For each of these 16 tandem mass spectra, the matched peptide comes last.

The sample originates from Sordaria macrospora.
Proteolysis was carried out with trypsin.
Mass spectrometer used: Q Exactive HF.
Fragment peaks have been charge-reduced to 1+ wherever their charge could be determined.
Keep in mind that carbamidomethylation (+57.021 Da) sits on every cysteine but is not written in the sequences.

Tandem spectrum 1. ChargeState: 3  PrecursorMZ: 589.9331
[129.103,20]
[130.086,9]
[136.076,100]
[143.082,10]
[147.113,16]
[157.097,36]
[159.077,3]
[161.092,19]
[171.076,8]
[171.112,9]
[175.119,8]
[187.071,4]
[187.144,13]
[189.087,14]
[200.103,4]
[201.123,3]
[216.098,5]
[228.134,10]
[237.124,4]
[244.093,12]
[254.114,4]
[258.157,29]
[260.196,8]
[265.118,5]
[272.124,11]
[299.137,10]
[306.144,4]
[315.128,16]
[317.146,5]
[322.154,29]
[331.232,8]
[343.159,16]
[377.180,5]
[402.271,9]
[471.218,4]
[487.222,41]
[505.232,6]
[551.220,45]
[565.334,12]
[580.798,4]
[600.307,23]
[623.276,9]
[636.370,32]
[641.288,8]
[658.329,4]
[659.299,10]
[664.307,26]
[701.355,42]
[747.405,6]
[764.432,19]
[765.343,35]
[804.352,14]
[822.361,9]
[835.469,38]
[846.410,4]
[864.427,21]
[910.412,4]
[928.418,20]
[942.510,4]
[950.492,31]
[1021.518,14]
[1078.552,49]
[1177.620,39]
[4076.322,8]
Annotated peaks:
- imm(Y), 136.076
- a(2), 161.092
- b(2)-H2O, 171.076
- y(1), 175.119
- b(2), 189.087
- y(2)-CH4SO, 258.157
- b(3)-H2O, 272.124
- TSQ internal, 317.146
- y(2), 322.154
- IND internal, 343.159
- y(4)-CH4SO, 487.222
- b(5), 505.232
- y(4), 551.220
- y(5)-CH4SO, 600.307
- y(10)-H2O^2, 623.276
- b(7)-H2O, 659.299
- y(5), 664.307
- y(6)-CH4SO, 701.355
- b(8)-H2O, 822.361
- y(7)-H2O, 910.412
- y(7), 928.418
Plausible peptides:
  STTSQATYYTINDM(+15.99)R, 99%
Intensity explained: 45%

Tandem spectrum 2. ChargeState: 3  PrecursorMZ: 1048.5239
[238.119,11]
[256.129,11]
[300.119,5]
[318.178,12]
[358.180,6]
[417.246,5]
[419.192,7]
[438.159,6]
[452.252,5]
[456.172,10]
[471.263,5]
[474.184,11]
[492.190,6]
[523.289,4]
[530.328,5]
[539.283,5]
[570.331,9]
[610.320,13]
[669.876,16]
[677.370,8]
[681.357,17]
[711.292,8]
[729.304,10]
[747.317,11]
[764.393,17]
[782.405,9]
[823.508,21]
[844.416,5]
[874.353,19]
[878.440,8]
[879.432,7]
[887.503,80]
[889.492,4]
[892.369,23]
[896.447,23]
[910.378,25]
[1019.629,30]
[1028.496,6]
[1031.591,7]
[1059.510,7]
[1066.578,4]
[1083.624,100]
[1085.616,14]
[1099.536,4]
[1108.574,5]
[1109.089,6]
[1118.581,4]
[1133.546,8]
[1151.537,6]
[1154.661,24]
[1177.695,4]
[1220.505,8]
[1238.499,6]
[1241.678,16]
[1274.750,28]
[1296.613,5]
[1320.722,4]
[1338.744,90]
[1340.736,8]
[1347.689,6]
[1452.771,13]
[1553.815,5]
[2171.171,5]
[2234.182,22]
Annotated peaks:
- PSA-H2O internal, 238.119
- PSA internal, 256.129
- b(3)-H2O, 300.119
- y(3), 318.178
- PIM(+15.99) internal, 358.180
- y(4), 417.246
- PSAY internal, 419.192
- PSAPV internal, 452.252
- PIM(+15.99)L internal, 471.263
- b(5)-H2O, 474.184
- b(5), 492.190
- y(5), 530.328
- PGSSPL internal, 539.283
- PIM(+15.99)LV internal, 570.331
- y(13)^2, 669.876
- y(6), 677.370
- b(8)-H2O, 729.304
- b(8), 747.317
- y(8)-CH4SO, 823.508
- y(8), 887.503
- b(9)-H2O, 892.369
- b(9), 910.378
- y(10)-CH4SO, 1019.629
- y(10)-NH3, 1066.578
- y(10), 1083.624
- y(23)-H2O^2, 1108.574
- y(23)-NH3^2, 1109.089
- y(11), 1154.661
- y(12)-CH4SO, 1177.695
- b(13)-H2O, 1220.505
- b(13), 1238.499
- y(12), 1241.678
- y(13)-CH4SO, 1274.750
- y(13)-H2O, 1320.722
- y(13), 1338.744
- y(14), 1452.771
- y(15), 1553.815
- y(23), 2234.182
Plausible peptides:
  ESTSSPSAYPGSSPLAATNPSAPVPIM(+15.99)LVGNK, 90%
Intensity explained: 74%

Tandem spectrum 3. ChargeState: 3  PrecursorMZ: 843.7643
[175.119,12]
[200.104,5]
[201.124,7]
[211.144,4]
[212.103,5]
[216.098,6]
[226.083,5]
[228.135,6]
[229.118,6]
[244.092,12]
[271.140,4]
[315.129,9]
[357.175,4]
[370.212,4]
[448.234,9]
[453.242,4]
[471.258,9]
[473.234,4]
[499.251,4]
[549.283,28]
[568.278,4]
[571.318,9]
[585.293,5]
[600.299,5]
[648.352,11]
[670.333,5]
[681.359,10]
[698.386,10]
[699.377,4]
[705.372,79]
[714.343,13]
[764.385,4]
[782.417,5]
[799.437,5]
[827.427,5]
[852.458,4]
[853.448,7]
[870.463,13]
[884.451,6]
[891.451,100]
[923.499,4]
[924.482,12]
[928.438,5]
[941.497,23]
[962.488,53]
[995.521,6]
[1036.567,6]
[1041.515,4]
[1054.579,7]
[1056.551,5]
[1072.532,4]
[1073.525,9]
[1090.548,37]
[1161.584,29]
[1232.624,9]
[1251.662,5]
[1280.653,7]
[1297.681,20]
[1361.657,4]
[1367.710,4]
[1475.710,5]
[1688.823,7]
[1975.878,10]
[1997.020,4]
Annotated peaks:
- y(1), 175.119
- AQ internal, 200.104
- VT internal, 201.124
- NT internal, 216.098
- NE-H2O internal, 226.083
- LN internal, 228.135
- NE internal, 244.092
- AAQ internal, 271.140
- NEA internal, 315.129
- INE internal, 357.175
- b(4), 370.212
- y(3), 448.234
- b(5)-H2O, 453.242
- b(5), 471.258
- y(8)-NH3^2, 473.234
- y(4), 549.283
- b(6)-NH3, 568.278
- b(6), 585.293
- y(5), 648.352
- b(7)-NH3, 681.359
- b(7), 698.386
- y(6), 705.372
- b(8), 799.437
- b(9)-H2O, 852.458
- b(9)-NH3, 853.448
- b(9), 870.463
- y(7), 891.451
- b(10)-H2O, 923.499
- b(10)-NH3, 924.482
- b(10), 941.497
- y(8), 962.488
- b(11), 1054.579
- y(9)-H2O, 1072.532
- y(9)-NH3, 1073.525
- y(9), 1090.548
- y(10), 1161.584
- y(11), 1232.624
- b(13)-NH3, 1280.653
- b(13), 1297.681
- y(12), 1361.657
- y(13), 1475.710
Plausible peptides:
  AALNTNITAAINEAAQAWGVTCLR, 99%
Intensity explained: 82%

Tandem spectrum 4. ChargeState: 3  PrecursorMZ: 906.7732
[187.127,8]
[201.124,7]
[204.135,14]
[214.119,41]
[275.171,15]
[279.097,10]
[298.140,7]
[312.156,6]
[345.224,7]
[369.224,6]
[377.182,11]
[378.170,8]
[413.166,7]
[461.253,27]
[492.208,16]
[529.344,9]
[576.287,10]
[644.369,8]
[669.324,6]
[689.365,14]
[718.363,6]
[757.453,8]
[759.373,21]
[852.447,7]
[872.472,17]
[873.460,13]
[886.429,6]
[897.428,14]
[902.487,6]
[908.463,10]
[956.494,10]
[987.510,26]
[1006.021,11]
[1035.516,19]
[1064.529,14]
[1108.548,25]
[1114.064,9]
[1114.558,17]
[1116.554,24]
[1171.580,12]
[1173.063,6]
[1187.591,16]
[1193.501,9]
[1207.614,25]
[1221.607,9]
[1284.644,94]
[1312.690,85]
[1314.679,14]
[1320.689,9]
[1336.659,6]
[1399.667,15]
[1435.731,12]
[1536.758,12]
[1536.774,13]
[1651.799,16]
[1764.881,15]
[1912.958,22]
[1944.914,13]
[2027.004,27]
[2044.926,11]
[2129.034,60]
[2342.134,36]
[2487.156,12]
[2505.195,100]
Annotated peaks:
- VT internal, 201.124
- y(2), 204.135
- b(2), 214.119
- y(3), 275.171
- YD internal, 279.097
- b(3), 377.182
- VYD internal, 378.170
- y(4), 461.253
- b(4), 492.208
- y(5), 576.287
- y(6), 689.365
- y(18)^2, 956.494
- y(20)^2, 1064.529
- y(21)^2, 1114.064
- y(21)^2 iso1, 1114.558
- y(22)^2, 1171.580
- y(13), 1312.690
- y(15), 1536.774
- y(16), 1651.799
- y(17), 1764.881
- y(19), 2027.004
- y(22), 2342.134
- y(23)-H2O, 2487.156
- y(23), 2505.195
Plausible peptides:
  NVYDVTDFLDSHPGGAELVLDWAGK, 99%
Intensity explained: 47%

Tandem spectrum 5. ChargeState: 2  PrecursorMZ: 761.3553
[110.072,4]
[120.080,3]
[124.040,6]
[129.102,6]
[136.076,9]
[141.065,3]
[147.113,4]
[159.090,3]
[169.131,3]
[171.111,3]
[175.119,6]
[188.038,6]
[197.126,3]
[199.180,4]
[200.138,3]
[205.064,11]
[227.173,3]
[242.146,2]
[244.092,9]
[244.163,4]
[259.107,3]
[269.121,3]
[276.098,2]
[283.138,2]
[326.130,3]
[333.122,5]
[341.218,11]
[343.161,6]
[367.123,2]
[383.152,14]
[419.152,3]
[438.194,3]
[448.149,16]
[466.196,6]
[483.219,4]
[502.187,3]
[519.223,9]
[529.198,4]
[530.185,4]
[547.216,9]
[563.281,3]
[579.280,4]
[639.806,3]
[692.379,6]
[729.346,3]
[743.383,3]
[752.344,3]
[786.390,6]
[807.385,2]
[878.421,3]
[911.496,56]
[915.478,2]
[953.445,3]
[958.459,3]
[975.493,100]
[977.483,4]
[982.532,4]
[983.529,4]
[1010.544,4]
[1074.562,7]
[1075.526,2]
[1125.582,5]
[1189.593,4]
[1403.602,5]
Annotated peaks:
- b(2)-CH4SO, 141.065
- y(1), 175.119
- b(2), 205.064
- QD internal, 244.092
- b(3), 333.122
- QDV internal, 343.161
- b(4), 448.149
- b(5)-CH4SO, 483.219
- a(5), 519.223
- b(5), 547.216
- y(6), 692.379
- prec-H2O^2, 752.344
- y(9)-CH4SO, 911.496
- y(9)-NH3, 958.459
- y(9), 975.493
- y(10), 1074.562
- y(11), 1189.593
Plausible peptides:
  GM(+15.99)QDVPADILM(+15.99)GSR, 90%
Intensity explained: 58%

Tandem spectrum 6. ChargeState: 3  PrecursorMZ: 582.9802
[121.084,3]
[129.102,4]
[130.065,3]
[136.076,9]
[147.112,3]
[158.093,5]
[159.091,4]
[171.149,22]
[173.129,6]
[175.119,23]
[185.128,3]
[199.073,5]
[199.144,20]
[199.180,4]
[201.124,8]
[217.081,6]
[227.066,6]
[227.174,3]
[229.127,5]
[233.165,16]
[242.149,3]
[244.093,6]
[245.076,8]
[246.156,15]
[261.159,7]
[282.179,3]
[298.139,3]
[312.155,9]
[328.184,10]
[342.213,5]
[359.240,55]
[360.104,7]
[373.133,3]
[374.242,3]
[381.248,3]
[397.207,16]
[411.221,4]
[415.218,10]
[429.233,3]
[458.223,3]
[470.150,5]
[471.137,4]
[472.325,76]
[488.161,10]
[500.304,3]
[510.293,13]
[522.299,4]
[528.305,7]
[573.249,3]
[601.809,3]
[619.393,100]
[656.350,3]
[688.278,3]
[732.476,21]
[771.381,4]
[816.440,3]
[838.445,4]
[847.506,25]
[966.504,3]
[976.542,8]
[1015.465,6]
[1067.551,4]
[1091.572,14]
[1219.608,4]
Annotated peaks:
- y(1)-NH3, 158.093
- a(2), 171.149
- SI-CO internal, 173.129
- y(1), 175.119
- LA internal, 185.128
- ES-H2O internal, 199.073
- b(2), 199.144
- IL-CO internal, 199.180
- SI internal, 201.124
- ES internal, 217.081
- DE-H2O internal, 227.066
- IL internal, 227.174
- y(2)-NH3, 229.127
- LF-CO internal, 233.165
- IQ internal, 242.149
- QD internal, 244.093
- DE internal, 245.076
- y(2), 246.156
- LF internal, 261.159
- b(3), 328.184
- y(3)-NH3, 342.213
- y(3), 359.240
- DED internal, 360.104
- QDE internal, 373.133
- LFI internal, 374.242
- b(4)-H2O, 397.207
- b(4), 415.218
- VESI internal, 429.233
- ESIQ internal, 458.223
- y(4), 472.325
- QDED internal, 488.161
- a(5), 500.304
- b(5)-H2O, 510.293
- b(5), 528.305
- y(10)-NH3^2, 601.809
- y(5), 619.393
- y(6), 732.476
- b(7), 771.381
- y(7), 847.506
- y(8), 976.542
- b(9), 1015.465
- y(9), 1091.572
Plausible peptides:
  VVESIQDEDLFILAR, 99%
Intensity explained: 87%

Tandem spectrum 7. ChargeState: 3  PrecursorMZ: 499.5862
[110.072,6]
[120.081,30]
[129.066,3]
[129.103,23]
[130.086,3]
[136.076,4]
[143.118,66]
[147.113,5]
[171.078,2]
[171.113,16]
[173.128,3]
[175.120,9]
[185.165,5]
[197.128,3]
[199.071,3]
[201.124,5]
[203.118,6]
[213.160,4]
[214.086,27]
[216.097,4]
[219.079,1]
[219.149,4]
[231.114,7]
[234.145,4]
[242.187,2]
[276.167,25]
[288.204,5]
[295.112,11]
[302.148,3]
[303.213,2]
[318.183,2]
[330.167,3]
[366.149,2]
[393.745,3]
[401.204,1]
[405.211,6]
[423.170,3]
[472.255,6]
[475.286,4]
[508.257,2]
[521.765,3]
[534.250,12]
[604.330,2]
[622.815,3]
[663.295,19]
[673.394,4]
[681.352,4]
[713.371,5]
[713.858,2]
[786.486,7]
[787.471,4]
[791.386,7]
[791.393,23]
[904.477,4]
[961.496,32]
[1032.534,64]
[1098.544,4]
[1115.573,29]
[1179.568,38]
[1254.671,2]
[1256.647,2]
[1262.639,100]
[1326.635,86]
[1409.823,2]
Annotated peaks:
- imm(F), 120.081
- AG internal, 129.066
- a(2), 143.118
- b(2), 171.113
- y(1), 175.120
- M(+15.99)A internal, 219.079
- LK internal, 242.187
- y(2), 276.167
- FM(+15.99) internal, 295.112
- b(3), 318.183
- FM(+15.99)A internal, 366.149
- y(3), 405.211
- FM(+15.99)AG internal, 423.170
- b(5)-CH4SO, 472.255
- y(9)-NH3^2, 508.257
- y(4), 534.250
- y(5), 663.295
- y(6), 791.386
- y(7), 904.477
- y(8), 961.496
- y(9), 1032.534
- y(10)-CH4SO, 1115.573
- y(10), 1179.568
- y(11)-CH4SO, 1262.639
- y(11), 1326.635
Plausible peptides:
  AVFM(+15.99)AGLKEEETR, 99%
Intensity explained: 74%

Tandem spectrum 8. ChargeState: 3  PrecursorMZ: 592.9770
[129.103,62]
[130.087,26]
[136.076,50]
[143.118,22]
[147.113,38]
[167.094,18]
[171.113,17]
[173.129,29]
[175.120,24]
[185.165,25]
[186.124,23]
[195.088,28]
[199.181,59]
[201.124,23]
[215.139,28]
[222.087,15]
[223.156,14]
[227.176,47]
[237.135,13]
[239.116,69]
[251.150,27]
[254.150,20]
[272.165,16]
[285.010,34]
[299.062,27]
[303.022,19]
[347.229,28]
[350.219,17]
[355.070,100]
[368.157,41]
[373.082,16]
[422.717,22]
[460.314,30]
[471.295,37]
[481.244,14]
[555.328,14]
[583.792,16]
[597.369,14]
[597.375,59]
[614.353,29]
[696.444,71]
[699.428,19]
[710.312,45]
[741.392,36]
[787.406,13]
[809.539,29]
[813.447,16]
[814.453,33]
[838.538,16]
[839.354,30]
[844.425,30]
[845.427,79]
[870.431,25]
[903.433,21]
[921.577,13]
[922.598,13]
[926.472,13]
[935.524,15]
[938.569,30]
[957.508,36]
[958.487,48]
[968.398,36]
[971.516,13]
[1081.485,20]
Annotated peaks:
- y(1)-H2O, 129.103
- y(1)-NH3, 130.087
- y(1), 147.113
- b(2), 239.116
- y(3), 347.229
- IVH internal, 350.219
- b(3), 368.157
- y(4), 460.314
- b(4), 481.244
- y(5), 597.369
- y(6), 696.444
- b(6), 710.312
- b(7), 839.354
- y(8), 938.569
- b(8), 968.398
- b(9), 1081.485
Plausible peptides:
  THELNDEEIVHLSLK, 99%
Intensity explained: 30%

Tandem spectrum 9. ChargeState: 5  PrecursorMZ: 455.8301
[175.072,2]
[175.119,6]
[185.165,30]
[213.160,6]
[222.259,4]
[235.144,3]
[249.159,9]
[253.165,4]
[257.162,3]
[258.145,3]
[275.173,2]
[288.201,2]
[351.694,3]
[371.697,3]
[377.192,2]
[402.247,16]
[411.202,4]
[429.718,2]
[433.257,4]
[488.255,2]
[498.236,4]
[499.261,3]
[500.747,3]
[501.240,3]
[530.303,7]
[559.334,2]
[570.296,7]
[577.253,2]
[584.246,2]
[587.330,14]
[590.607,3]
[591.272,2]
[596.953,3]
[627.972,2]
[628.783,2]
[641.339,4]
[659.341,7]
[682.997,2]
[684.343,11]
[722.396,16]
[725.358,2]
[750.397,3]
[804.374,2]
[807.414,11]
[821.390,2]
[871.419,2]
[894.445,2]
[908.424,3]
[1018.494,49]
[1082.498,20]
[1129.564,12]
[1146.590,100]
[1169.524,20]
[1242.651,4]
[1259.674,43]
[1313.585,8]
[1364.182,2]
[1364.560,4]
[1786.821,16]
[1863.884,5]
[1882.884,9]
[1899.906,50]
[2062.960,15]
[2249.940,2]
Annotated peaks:
- a(2), 185.165
- b(2), 213.160
- y(2)-H2O, 257.162
- y(2)-NH3, 258.145
- y(2), 275.173
- y(7)^2, 411.202
- YLR internal, 433.257
- y(9)^2, 498.236
- y(4), 499.261
- YLRP internal, 530.303
- y(5), 570.296
- y(12)^2, 628.783
- y(6), 684.343
- y(7)-NH3, 804.374
- y(7), 821.390
- y(8), 908.424
- y(10), 1082.498
- y(11), 1169.524
- y(13), 1313.585
- y(17), 1786.821
- b(18), 1863.884
- y(18)-NH3, 1882.884
- y(18), 1899.906
- y(19), 2062.960
Plausible peptides:
  IVYLRPGYGSSSSSHNASHQK, 99%
Intensity explained: 40%

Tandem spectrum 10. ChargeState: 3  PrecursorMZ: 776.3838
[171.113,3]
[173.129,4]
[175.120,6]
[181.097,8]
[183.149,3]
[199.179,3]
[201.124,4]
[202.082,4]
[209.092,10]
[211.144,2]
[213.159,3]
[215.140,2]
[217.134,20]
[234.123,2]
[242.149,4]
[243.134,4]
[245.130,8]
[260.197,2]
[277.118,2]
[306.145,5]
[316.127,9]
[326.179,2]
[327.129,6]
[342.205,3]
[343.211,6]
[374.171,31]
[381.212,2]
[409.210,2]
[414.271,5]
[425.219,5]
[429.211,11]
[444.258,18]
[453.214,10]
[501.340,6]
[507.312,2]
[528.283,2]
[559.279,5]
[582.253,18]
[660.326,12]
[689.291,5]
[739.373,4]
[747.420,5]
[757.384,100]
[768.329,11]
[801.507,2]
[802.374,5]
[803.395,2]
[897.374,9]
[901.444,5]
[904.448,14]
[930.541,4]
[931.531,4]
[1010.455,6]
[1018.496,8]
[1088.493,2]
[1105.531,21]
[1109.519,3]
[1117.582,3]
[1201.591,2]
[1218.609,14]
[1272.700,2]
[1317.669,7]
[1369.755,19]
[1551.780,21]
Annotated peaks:
- LS-CO internal, 173.129
- y(1), 175.120
- a(2), 181.097
- LS internal, 201.124
- SN internal, 202.082
- b(2), 209.092
- LV internal, 213.159
- EL-CO internal, 215.140
- PF-CO internal, 217.134
- EL internal, 243.134
- PF internal, 245.130
- FE internal, 277.118
- b(3), 306.145
- EW internal, 316.127
- y(3)-NH3, 326.179
- y(3), 343.211
- PFE internal, 374.171
- a(4), 425.219
- WEL internal, 429.211
- y(4), 444.258
- b(4), 453.214
- WELV internal, 528.283
- y(5), 559.279
- b(5), 582.253
- y(6), 660.326
- PFEWE internal, 689.291
- y(7)-H2O, 739.373
- y(7), 757.384
- b(6), 768.329
- PFEWEL internal, 802.374
- b(7), 897.374
- y(8), 904.448
- b(8), 1010.455
- y(9), 1018.496
- y(10)-NH3, 1088.493
- y(10), 1105.531
- b(9), 1109.519
- y(11)-NH3, 1201.591
- y(11), 1218.609
- y(12), 1317.669
Plausible peptides:
  (-17.03)-QPPFEWELVLSNFPTDTPAR, 99%
Intensity explained: 79%

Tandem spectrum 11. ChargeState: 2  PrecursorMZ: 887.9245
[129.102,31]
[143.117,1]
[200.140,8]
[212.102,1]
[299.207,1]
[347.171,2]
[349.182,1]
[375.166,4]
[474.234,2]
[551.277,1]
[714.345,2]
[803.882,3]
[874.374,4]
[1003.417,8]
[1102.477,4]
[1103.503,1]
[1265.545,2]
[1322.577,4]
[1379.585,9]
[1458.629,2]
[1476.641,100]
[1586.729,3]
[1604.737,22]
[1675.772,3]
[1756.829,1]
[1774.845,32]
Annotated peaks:
- a(2), 143.117
- AK internal, 200.140
- PGG internal, 212.102
- b(3), 299.207
- y(3), 349.182
- PGGY internal, 375.166
- PGGYV internal, 474.234
- y(5), 551.277
- y(6), 714.345
- y(7), 874.374
- y(8), 1003.417
- y(9), 1102.477
- y(10), 1265.545
- y(11), 1322.577
- y(12), 1379.585
- y(13)-H2O, 1458.629
- y(13), 1476.641
- y(14)-H2O, 1586.729
- y(14), 1604.737
- y(15), 1675.772
- prec, 1774.845
Plausible peptides:
  VAKPGGYVECYTTSSR, 99%
Intensity explained: 85%

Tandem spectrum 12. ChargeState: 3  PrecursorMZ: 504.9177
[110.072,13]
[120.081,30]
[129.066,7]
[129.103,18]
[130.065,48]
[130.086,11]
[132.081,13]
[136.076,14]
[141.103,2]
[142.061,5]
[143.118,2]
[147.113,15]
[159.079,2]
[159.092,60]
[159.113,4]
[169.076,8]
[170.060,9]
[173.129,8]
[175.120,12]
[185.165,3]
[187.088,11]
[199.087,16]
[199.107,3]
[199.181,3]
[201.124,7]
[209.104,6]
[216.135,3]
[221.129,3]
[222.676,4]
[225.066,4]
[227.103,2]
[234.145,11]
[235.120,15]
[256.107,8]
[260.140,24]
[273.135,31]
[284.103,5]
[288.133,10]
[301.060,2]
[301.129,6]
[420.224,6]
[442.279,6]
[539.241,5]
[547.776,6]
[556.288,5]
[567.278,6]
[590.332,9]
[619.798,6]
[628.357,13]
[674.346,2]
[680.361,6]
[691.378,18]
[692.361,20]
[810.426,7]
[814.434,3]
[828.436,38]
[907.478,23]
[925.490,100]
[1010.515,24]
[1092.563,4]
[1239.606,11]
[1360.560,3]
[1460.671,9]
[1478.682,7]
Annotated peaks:
- imm(H), 110.072
- y(1)-H2O, 129.103
- y(1)-NH3, 130.086
- y(1), 147.113
- imm(W), 159.092
- y(2)-H2O, 216.135
- y(2), 234.145
- PH internal, 235.120
- WT-CO internal, 260.140
- a(2), 273.135
- b(2)-NH3, 284.103
- WT internal, 288.133
- b(2), 301.129
- y(3), 420.224
- y(9)-NH3^2, 547.776
- y(9)^2, 556.288
- y(5), 590.332
- y(6)-NH3, 674.346
- y(6), 691.378
- y(7)-H2O, 810.426
- y(7), 828.436
- y(8)-H2O, 907.478
- y(8), 925.490
Plausible peptides:
  NWTWPHTGLWSK, 98%
Intensity explained: 55%

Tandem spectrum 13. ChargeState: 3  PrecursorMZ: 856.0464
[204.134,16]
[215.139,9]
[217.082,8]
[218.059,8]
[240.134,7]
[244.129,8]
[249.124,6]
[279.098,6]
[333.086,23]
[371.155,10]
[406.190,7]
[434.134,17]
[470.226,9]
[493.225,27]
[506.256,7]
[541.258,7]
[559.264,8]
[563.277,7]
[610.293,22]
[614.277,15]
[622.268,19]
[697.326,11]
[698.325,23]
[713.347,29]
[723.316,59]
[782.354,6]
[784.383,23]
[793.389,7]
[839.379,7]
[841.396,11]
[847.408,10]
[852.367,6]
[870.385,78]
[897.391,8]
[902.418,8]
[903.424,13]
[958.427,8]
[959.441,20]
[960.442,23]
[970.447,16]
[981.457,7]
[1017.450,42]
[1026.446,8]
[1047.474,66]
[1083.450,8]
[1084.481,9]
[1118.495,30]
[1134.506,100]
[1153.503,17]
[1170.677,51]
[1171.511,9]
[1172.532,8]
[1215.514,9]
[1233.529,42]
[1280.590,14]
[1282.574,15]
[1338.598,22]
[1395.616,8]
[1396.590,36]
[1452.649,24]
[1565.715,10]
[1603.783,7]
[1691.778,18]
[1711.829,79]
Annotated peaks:
- y(2), 204.134
- b(2), 244.129
- y(10)^2, 559.264
- b(6), 614.277
- b(7), 713.347
- b(8), 784.383
- b(9), 841.396
- y(8)-NH3, 852.367
- b(10), 970.447
- b(12), 1084.481
- b(13)-H2O, 1153.503
- b(13), 1171.511
- y(11)-NH3, 1215.514
- y(12), 1395.616
Plausible peptides:
  KDPDSAVAGEGGSYDTFFTESSNGK, 90%
Intensity explained: 15%

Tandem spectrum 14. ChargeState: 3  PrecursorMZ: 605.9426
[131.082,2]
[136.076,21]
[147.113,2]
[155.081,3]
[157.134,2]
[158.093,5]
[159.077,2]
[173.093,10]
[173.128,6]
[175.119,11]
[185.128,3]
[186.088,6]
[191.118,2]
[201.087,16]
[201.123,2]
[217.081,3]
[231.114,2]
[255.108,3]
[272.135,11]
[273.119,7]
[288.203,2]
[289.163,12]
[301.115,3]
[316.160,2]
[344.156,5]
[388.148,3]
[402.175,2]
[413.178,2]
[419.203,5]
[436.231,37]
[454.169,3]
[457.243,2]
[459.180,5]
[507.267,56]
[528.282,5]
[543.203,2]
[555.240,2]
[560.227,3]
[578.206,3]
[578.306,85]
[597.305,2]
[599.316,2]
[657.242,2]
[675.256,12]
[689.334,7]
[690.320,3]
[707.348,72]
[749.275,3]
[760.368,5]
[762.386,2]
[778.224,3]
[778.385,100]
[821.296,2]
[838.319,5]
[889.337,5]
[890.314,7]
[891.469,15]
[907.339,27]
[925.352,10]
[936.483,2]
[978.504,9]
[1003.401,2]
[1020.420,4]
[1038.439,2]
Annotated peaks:
- imm(Y), 136.076
- y(1)-NH3, 158.093
- y(1), 175.119
- b(2), 217.081
- b(5)-H2O, 543.203
- b(6)-H2O, 657.242
- b(6), 675.256
- b(7)-NH3, 821.296
- b(7), 838.319
- y(7), 891.469
- b(8)-H2O, 907.339
- b(8), 925.352
- y(8), 978.504
Plausible peptides:
  ESEQSNYSM(+15.99)HPVVHR, 90%
Intensity explained: 19%

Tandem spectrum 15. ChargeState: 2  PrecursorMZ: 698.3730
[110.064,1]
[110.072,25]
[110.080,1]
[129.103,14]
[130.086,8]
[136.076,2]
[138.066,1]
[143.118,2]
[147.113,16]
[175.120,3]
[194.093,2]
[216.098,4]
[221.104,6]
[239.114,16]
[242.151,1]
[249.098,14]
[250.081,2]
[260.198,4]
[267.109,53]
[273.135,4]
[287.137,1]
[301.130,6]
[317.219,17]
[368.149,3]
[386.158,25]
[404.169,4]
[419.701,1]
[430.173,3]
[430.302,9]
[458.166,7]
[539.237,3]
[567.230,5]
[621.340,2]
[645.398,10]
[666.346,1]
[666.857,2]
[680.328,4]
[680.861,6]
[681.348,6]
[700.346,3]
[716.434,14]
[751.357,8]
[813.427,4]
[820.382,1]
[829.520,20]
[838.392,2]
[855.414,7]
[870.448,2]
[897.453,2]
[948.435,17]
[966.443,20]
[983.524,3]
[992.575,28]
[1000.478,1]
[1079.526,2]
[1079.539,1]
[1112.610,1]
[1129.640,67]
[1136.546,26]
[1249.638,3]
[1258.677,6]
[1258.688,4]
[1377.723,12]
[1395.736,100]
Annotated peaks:
- imm(H), 110.072
- y(1)-H2O, 129.103
- y(1)-NH3, 130.086
- imm(Y), 136.076
- y(1), 147.113
- SQ internal, 216.098
- a(2), 239.114
- QI internal, 242.151
- b(2)-H2O, 249.098
- y(2), 260.198
- b(2), 267.109
- HY-CO internal, 273.135
- ASQ internal, 287.137
- HY internal, 301.130
- y(3), 317.219
- b(3)-H2O, 386.158
- b(3), 404.169
- b(7)^2, 419.701
- EHY internal, 430.173
- y(4), 430.302
- a(4), 539.237
- b(4), 567.230
- y(11)-NH3^2, 621.340
- y(6), 645.398
- b(5), 680.328
- y(7), 716.434
- b(6), 751.357
- b(7)-H2O, 820.382
- y(8), 829.520
- b(7), 838.392
- b(8)-H2O, 948.435
- b(8), 966.443
- y(9), 992.575
- b(9), 1079.526
- y(10)-NH3, 1112.610
- y(10), 1129.640
- b(10), 1136.546
- b(11), 1249.638
- y(11), 1258.677
- prec, 1395.736
Plausible peptides:
  HEHYLASQIGIK, 99%
Intensity explained: 87%

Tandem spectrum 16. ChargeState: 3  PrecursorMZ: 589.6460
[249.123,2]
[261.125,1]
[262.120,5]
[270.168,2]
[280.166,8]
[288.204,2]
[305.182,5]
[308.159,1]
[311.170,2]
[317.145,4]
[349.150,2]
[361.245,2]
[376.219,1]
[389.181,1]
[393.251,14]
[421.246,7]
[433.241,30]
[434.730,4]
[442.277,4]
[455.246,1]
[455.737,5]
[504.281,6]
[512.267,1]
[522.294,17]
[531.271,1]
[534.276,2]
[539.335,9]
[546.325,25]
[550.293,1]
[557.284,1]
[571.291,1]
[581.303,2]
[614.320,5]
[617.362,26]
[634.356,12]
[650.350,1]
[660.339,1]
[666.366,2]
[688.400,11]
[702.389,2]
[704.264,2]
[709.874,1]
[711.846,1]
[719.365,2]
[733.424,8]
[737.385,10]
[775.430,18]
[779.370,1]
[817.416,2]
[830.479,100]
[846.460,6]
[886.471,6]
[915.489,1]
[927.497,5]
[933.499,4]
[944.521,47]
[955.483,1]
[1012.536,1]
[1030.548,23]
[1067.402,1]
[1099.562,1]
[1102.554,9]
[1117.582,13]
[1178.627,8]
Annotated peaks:
- y(2), 288.204
- y(4), 522.294
- b(11)-H2O^2, 550.293
- b(12)-H2O^2, 614.320
- y(5), 650.350
- y(14)^2, 737.385
- b(11)-H2O, 1099.562
- b(11), 1117.582
Plausible peptides:
  HRPSTAPGLEAQAYLR, 85%
Intensity explained: 10%